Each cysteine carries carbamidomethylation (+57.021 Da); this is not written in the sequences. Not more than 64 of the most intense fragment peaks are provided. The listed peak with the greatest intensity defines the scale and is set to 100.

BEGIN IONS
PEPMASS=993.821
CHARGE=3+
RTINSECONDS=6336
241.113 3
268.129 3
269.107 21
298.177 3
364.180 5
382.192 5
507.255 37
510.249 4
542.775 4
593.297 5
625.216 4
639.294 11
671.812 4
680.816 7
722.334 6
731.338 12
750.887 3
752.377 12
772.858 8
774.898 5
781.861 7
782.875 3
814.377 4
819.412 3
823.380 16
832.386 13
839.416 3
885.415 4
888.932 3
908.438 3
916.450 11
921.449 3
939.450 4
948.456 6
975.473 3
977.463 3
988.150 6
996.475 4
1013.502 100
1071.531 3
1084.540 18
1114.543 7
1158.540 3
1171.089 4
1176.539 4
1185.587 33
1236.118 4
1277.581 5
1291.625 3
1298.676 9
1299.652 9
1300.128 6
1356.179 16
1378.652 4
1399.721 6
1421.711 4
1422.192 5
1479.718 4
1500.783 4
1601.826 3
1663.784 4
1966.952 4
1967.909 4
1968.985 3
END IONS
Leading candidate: HMLQEISSSYTTTTTITAPPSGNEREK
Match probability: 0.99
Theoretical neutral mass: 2978.4291 Da
Matched intensity: 79%
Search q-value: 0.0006
Protein: Acyl-CoA desaturase 1 (Scd1, P13516)
Species: Mus musculus
Observed mass: 2978.441 Da
Termini: one end was not made by the enzyme
Order not shown by the fragments: S8-Y10, P20-K27
Fragment matches: 916.450 (y8), 1013.502 (y9), 507.255 (y9 2+), 1084.540 (y10), 542.775 (y10 2+), 1185.587 (y11), 593.297 (y11 2+), 1298.676 (y12), 1399.721 (y13), 1500.783 (y14), 750.887 (y14 2+), 1601.826 (y15), 1114.543 (y21 2+), 1171.089 (y22 2+), 1356.179 (y25 2+), 1421.711 (y26 2+), 269.107 (b2), 382.192 (b3), 510.249 (b4), 639.294 (b5), 752.377 (b6), 839.416 (b7), 1176.539 (b10), 1277.581 (b11), 948.456 (b17 2+), 1966.952 (b18), 996.475 (y9-NH3), 364.180 (b3-H2O), 908.438 (b8-H2O), 1158.540 (b10-H2O), 680.816 (b12-H2O 2+), 731.338 (b13-H2O 2+), 781.861 (b14-H2O 2+), 1663.784 (b15-H2O), 832.386 (b15-H2O 2+), 888.932 (b16-H2O 2+), 939.450 (b17-H2O 2+), 975.473 (b18-NH3 2+), 241.113 (a2), 988.150 (parent-NH3 3+)

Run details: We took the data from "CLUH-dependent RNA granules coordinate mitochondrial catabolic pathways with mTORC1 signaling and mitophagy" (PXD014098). The sample was prepared from Mus musculus. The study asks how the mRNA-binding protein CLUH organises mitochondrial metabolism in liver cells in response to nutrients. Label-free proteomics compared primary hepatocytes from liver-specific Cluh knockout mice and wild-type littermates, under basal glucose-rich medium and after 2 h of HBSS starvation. Proteins extracted in 4% SDS, acetone precipitated, reduced/alkylated, LysC/trypsin digested, SDB-RPS StageTip desalted; Easy nLC 1000 with 50 cm C18 column, 240 min gradient, Q Exactive Plus DDA top10 HCD; MaxQuant LFQ. Sample details: material: primary hepatocytes; genotype: liver-specific Cluh knockout. The digest was prepared with trypsin. For these spectra the fragmentation method was HCD.